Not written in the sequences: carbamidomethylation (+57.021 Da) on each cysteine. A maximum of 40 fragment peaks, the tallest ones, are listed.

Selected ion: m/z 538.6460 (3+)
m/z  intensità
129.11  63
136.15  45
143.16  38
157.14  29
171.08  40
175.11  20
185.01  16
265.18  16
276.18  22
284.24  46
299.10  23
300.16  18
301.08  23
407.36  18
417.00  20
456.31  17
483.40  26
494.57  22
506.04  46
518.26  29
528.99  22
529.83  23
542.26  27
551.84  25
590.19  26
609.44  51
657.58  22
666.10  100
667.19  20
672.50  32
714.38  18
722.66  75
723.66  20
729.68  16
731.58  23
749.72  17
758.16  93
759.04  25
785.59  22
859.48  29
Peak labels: 175.11: y1, 609.44: y13^2+, 666.10: y14^2+, 722.66: y15^2+, 758.16: y16^2+, 171.08: b2, 284.24: b3, 506.04: b12^2+, 157.14: y1-H2O, 456.31: y4-H2O, 143.16: a2
Best hit: VALITGGATGIGESIVR
How sure: 90%
Other contenders: none close
Calculated mass: 1612.9148 Da
Mass error: +0.8 ppm
Neutral mass: 1612.916 Da

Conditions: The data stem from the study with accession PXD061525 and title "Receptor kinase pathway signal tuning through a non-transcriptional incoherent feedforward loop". The sample was sourced from Arabidopsis thaliana. Sample details: treatment: mock; material: seedlings; time: 2 h treatment; extract: anti-GFP immunoprecipitate, MAKR5 gel band 60-100 kDa. Digested with trypsin. Tandem mass spectra were obtained on Orbitrap Fusion. Fragment m/z values are accurate only to about 0.5.